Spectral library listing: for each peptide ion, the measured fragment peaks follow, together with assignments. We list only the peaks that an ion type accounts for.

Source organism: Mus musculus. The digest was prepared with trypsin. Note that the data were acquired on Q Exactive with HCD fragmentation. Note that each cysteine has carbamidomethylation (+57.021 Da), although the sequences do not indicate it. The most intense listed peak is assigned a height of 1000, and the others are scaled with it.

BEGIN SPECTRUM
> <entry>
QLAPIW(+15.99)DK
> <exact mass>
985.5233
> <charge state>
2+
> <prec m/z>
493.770
70.0661, 470 <immonium P>
84.0452, 285 <immonium Q-NH3>
84.0816, 279 <immonium K-NH3>
86.0972, 565 <immonium L/I>
101.0717, 427 <a1>
101.1082, 32 <immonium K>
129.1027, 342 <y1-H2O>
130.0866, 174 <y1-NH3>
141.1024, 19 <AP-CO internal>
147.1131, 368 <y1>
169.0976, 53 <AP internal>
183.1498, 181 <PI-CO internal>
211.1438, 59 <PI internal>
214.1554, 345 <a2>
224.1398, 245 <b2-H2O>
225.1239, 92 <b2-NH3>
242.1503, 151 <b2>
244.1300, 36 <y2-H2O>
262.1402, 226 <y2>
295.1779, 177 <b3-H2O>
296.1595, 65 <b3-NH3>
313.1876, 129 <b3>
318.1089, 60 <W(+15.99)D internal>
337.6796, 817 <y5 2+>
373.1982, 108 <y6 2+>
392.2278, 17 <b4-H2O>
413.2197, 141 <PIW(+15.99) internal>
446.2053, 112 <y3-H2O>
464.2153, 440 <y3>
484.2595, 57 <APIW(+15.99) internal>
484.7647, 1000 <precursor-H2O 2+>
505.3150, 169 <b5-H2O>
528.2485, 102 <PIW(+15.99)D internal>
577.3004, 155 <y4>
674.3524, 637 <y5>
707.3854, 39 <b6-H2O>
727.3790, 18 <y6-H2O>
745.3895, 402 <y6>
822.4142, 49 <b7-H2O>
END SPECTRUM
How sure: strong

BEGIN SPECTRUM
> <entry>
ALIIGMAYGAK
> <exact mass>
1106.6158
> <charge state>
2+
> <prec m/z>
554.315
84.0816, 173 <immonium K-NH3>
86.0972, 1000 <immonium L/I>
104.0537, 23 <immonium M>
129.1027, 244 <y1-H2O>
130.0865, 116 <y1-NH3>
136.0761, 171 <immonium Y>
147.1130, 197 <y1>
157.1340, 210 <a2>
185.1289, 260 <b2>
199.1808, 143 <LI-CO internal>
201.1240, 54 <y2-NH3>
227.1767, 29 <LI internal>
275.1721, 69 <y3>
298.2130, 129 <b3>
438.2370, 23 <y4>
509.2718, 56 <y5>
640.3126, 24 <y6>
697.3359, 372 <y7>
810.4214, 234 <y8>
923.5073, 104 <y9>
END SPECTRUM
How sure: very strong

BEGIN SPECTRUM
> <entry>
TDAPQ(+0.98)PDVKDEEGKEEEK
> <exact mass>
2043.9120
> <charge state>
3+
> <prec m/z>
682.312
147.1133, 21 <y1>
189.0880, 209 <a2>
199.1077, 156 <PQ(+0.98)-CO internal>
213.0877, 26 <PD internal>
217.0826, 1000 <b2>
227.1034, 214 <PQ(+0.98) internal>
258.1451, 50 <y2-H2O>
270.1079, 21 <b3-H2O>
276.1559, 50 <y2>
288.1203, 183 <b3>
298.1402, 30 <APQ(+0.98) internal>
312.1549, 43 <PDV internal>
385.1715, 29 <b4>
405.2022, 24 <y3>
439.1857, 22 <PQ(+0.98)PD internal>
586.6096, 461 <y15 3+>
610.2844, 247 <y16 3+>
660.3197, 130 <y11 2+>
676.3087, 37 <precursor-H2O 3+>
717.8402, 52 <y12 2+>
719.3646, 53 <y6>
757.3529, 85 <y13-H2O 2+>
766.3620, 993 <y13 2+>
821.8778, 121 <y14-H2O 2+>
822.3679, 48 <y14-NH3 2+>
830.8893, 50 <y14 2+>
831.3875, 88 <y7-NH3>
870.3994, 82 <y15-H2O 2+>
879.4099, 829 <y15 2+>
914.9291, 329 <y16 2+>
963.9279, 26 <y17-NH3 2+>
972.4466, 40 <y17 2+>
977.4362, 32 <y8>
1092.4735, 117 <y9>
1220.5862, 34 <y10>
1531.7180, 32 <y13>
END SPECTRUM
How sure: very strong

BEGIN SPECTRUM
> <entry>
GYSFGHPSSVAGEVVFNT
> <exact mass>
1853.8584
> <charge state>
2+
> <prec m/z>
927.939
136.0760, 291 <immonium Y>
187.0723, 53 <GE internal>
216.0985, 486 <y2-H2O>
217.0823, 400 <y2-NH3>
219.1504, 42 <VF-CO internal>
234.1084, 274 <y2>
247.1454, 63 <VF internal>
258.1451, 275 <SVA internal>
262.1195, 439 <FN internal>
286.1402, 125 <GEV internal>
361.1885, 51 <VFN internal>
363.1673, 441 <y3-H2O>
364.1496, 400 <y3-NH3>
381.1779, 172 <y3>
462.2385, 109 <y4-H2O>
621.2806, 60 <a6>
629.7784, 141 <b13-H2O 2+>
631.2654, 45 <b6-H2O>
638.7862, 697 <b13 2+>
649.2744, 313 <b6>
679.3130, 112 <b14-H2O 2+>
688.3190, 515 <b14 2+>
737.8543, 108 <b15 2+>
918.4628, 46 <y9-NH3>
1019.4667, 209 <b10>
1090.4965, 266 <b11>
1147.5178, 167 <b12>
1276.5630, 696 <b13>
1347.6384, 115 <a14>
1375.6337, 874 <b14>
1446.6993, 91 <a15>
1474.7014, 1000 <b15>
1621.7687, 311 <b16>
END SPECTRUM
How sure: very strong

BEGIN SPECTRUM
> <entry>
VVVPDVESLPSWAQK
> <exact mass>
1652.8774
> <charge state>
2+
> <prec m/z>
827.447
129.1027, 193 <y1-H2O>
130.0865, 102 <y1-NH3>
147.1129, 145 <y1>
159.0920, 64 <immonium W>
169.1338, 27 <VP-CO internal>
171.1496, 439 <a2>
185.0927, 74 <PS internal>
197.1288, 29 <VP internal>
199.1445, 947 <b2>
201.1243, 28 <SL internal>
213.0875, 329 <PD internal>
229.1194, 28 <VE internal>
258.1459, 26 <y2-NH3>
275.1717, 64 <y2>
298.2129, 136 <b3>
312.1563, 227 <VPD internal>
346.2095, 82 <y3>
411.2255, 23 <VVPD internal>
441.2000, 232 <PDVE internal>
442.2094, 27 <PSWA internal>
510.2944, 81 <b5>
528.2308, 98 <PDVES internal>
532.2888, 23 <y4>
570.2671, 73 <PSWAQ internal>
641.3153, 131 <PDVESL internal>
669.8444, 53 <y12-H2O 2+>
670.3291, 31 <y12-NH3 2+>
678.8445, 748 <y12 2+>
698.3671, 26 <y6-H2O>
716.3741, 1000 <y6>
728.3785, 321 <y13 2+>
829.4595, 152 <y7>
916.4905, 318 <y8>
1027.5134, 65 <y9-H2O>
1045.5359, 300 <y9>
1144.6094, 194 <y10>
1259.6400, 108 <y11>
1356.6840, 895 <y12>
1455.7388, 76 <y13>
END SPECTRUM
How sure: very strong

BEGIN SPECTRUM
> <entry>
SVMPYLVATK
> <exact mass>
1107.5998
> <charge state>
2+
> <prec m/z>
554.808
84.0816, 247 <immonium K-NH3>
86.0973, 720 <immonium L/I>
104.0536, 646 <immonium M>
129.1027, 309 <y1-H2O>
130.0866, 151 <y1-NH3>
136.0761, 203 <immonium Y>
147.1131, 246 <y1>
159.1133, 1000 <a2>
185.1655, 75 <LV-CO internal>
187.1082, 745 <b2>
213.1605, 26 <LV internal>
233.1291, 60 <PY-CO internal>
248.1602, 26 <y2>
261.1237, 79 <PY internal>
318.1492, 37 <b3>
319.1995, 88 <y3>
374.2081, 137 <PYL internal>
396.2377, 449 <y7 2+>
418.2679, 79 <y4>
461.7577, 181 <y8 2+>
473.2786, 30 <PYLV internal>
531.3515, 103 <y5>
544.3102, 79 <PYLVA internal>
694.4126, 126 <y6>
791.4693, 701 <y7>
922.5131, 216 <y8>
END SPECTRUM
How sure: very strong